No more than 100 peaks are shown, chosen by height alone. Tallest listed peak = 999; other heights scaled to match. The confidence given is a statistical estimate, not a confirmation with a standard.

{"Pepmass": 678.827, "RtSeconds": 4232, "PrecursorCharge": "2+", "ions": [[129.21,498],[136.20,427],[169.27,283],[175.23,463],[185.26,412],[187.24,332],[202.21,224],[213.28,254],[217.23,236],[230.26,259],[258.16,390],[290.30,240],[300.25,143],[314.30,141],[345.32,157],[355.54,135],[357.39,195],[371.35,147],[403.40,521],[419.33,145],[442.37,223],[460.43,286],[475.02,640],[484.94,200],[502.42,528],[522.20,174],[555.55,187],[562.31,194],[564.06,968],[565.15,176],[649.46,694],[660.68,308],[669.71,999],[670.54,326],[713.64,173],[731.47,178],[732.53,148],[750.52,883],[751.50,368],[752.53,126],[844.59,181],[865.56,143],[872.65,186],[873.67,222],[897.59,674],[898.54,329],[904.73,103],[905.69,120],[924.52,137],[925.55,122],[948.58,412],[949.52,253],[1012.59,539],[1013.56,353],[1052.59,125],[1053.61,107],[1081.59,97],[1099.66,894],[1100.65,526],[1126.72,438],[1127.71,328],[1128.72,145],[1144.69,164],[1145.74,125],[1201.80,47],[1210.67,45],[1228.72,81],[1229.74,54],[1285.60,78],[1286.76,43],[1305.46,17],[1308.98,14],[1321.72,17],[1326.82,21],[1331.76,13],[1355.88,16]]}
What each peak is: {"175.23": "y1+", "290.30": "y2+", "403.40": "y3+", "502.42": "y4+", "649.46": "y5+", "750.52": "y6+", "897.59": "y7+", "1012.59": "y8+", "1099.66": "y9+", "1228.72": "y10+", "1285.60": "y11+", "129.21": "b2+", "258.16": "b3+", "345.32": "b4+", "1081.59": "y9-H2O+", "1210.67": "y10-H2O+", "442.37": "b5-H2O+", "230.26": "a3+", "669.71": "precursor-H2O++", "751.50": "y6+ iso1", "898.54": "y7+ iso1", "1013.56": "y8+ iso1", "1100.65": "y9+ iso1", "1229.74": "y10+ iso1", "1286.76": "y11+ iso1"}
Rank 1: AGESDFTFVLDR - 99%
Mods: none
Molecular formula: C60H89N15O21
Share of listed intensity explained: 48%
Bonds covered: 11 of 11
Source protein: Conserved oligomeric Golgi complex subunit 6 (COG6, Q6NMI3)
Position in protein: 325-336
Taxon: Arabidopsis thaliana
Observed mass: 1355.639 Da

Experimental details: The sample was sourced from Arabidopsis thaliana. Recorded for this sample: material: seedlings; time: 10 days old. Enzyme: trypsin. The experiment used Orbitrap Fusion as its mass spectrometer. Fragment tolerance: 0.5 m/z.